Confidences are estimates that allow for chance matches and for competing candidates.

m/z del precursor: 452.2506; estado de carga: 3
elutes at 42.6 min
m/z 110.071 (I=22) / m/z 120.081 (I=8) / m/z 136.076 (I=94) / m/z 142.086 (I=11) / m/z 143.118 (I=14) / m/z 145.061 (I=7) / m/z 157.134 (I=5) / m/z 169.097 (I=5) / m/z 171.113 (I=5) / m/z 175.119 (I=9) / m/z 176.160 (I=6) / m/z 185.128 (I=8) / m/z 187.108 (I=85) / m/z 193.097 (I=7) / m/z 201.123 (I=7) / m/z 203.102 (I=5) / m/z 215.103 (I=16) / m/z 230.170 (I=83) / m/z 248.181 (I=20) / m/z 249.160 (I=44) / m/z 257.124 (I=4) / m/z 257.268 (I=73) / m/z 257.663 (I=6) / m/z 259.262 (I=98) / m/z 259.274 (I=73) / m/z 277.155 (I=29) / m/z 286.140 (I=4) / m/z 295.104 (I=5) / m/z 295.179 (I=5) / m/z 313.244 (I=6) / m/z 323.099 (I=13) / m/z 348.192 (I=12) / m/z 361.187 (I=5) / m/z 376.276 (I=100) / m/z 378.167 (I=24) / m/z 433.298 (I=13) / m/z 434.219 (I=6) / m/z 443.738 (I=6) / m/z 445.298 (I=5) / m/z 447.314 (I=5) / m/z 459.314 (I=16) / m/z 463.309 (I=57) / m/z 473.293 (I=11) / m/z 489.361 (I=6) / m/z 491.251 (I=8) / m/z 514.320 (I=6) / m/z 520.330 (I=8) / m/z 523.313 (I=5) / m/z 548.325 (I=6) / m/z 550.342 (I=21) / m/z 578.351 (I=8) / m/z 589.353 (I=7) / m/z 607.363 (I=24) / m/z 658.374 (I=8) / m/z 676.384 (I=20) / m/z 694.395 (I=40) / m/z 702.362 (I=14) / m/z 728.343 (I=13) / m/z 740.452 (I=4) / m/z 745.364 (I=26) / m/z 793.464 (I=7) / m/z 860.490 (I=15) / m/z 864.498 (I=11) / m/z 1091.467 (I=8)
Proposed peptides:
1. DVYIAVSGSSK(+229.16) - very high, 99%
Modifications: a TMT 6/10/11-plex tag on K11
Chemical formula: C57[13C]4H100N13[15N]O20
Precursor error: -3.2 ppm
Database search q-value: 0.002
From protein: Stage V sporulation protein T (spoVT, P37554)
Protein positions: 80-90
Protein's organism: Bacillus subtilis
Observed mass: 1353.730 Da
Order not fixed by the main ion series: D1-V2
What each peak is:
- 376.276: y1+
- 136.076: imm. Y
- 187.108: a2+
- 230.170: cleaved tag
- 463.309: y2+
- 249.160: int(YI-CO)
- 694.395: y5+
- 277.155: int(YI)
- 378.167: b3+
- 607.363: y4+
- 550.342: y3+
- 676.384: y5-H2O+
- 215.103: b2+
- 143.118: int(AV-CO)
- 348.192: int(YIA)
- 864.498: y7+
- 185.128: int(IA)
- 491.251: b4+
- 589.353: y4-H2O+
- 145.061: int(SG)
- 793.464: y6+
- 445.298: y2-H2O+
- 171.113: int(AV)
- 295.179: y4-H2O++
- 157.134: int(IA-CO)

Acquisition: The material is from Bacillus subtilis PY79. Experimental condition: strain: PY79; material: mature spores; extract: high pH reversed-phase peptide fraction; fraction: 2. Digestion of the proteins employed trypsin. For these measurements the instrument was Orbitrap Fusion.